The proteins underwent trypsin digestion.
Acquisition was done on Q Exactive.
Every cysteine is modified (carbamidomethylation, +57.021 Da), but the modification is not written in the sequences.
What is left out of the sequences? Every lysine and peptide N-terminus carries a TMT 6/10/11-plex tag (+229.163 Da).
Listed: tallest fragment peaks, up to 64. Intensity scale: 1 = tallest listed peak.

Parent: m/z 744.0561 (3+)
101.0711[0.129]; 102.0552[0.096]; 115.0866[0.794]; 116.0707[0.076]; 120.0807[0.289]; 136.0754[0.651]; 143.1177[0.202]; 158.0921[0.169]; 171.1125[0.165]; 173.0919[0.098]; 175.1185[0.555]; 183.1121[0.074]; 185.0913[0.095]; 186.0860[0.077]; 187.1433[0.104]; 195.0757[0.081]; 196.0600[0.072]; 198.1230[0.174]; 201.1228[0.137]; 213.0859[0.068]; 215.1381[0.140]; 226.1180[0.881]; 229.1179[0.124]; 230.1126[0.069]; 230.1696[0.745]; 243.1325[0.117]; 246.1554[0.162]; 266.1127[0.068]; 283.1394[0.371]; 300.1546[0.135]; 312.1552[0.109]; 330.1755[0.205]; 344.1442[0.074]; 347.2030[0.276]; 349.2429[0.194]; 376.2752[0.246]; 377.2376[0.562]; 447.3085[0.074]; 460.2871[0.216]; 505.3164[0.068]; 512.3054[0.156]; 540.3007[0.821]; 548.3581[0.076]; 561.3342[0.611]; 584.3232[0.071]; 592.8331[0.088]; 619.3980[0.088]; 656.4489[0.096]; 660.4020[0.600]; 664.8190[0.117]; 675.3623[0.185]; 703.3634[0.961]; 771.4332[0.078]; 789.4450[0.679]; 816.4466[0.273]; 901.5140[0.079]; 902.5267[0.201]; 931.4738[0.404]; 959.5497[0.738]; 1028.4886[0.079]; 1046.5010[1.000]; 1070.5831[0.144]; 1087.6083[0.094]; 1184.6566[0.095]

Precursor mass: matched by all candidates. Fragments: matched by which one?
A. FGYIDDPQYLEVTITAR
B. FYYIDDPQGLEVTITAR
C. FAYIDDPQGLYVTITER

B. The counts of b and y ions that match are 10 for A, 18 for B and 2 for C.

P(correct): 99%
Matched peaks:
mz,ion
1046.5010,b6
703.3634,b3
226.1180,internal PQ
540.3007,b2
230.1696,whole tag
959.5497,y9
789.4450,y7
136.0754,imm Y
561.3342,y5
660.4020,y6
377.2376,b1
175.1185,y1
931.4738,b5
283.1394,internal PQG
120.0807,imm F
347.2030,y3
816.4466,b4
460.2871,y4
330.1755,y3-NH3
143.1177,internal GL-CO
902.5267,y8
349.2429,a1
675.3623,a3
198.1230,internal PQ-CO
158.0921,y1-NH3
171.1125,internal GL
246.1554,y2
512.3054,a2
1070.5831,y10-NH3
215.1381,internal TI
201.1228,internal VT
300.1546,internal GLE
101.0711,imm Q
229.1179,internal ID
243.1325,internal LE
187.1433,internal TI-CO
173.0919,internal TA
102.0552,imm E
1184.6566,y11
185.0913,internal DP-CO
1087.6083,y10
592.8331,y11^2
1028.4886,b6-H2O
771.4332,y7-H2O
186.0860,internal QG
183.1121,internal VT-H2O
344.1442,internal IDD
584.3232,y11-NH3^2
213.0859,internal DP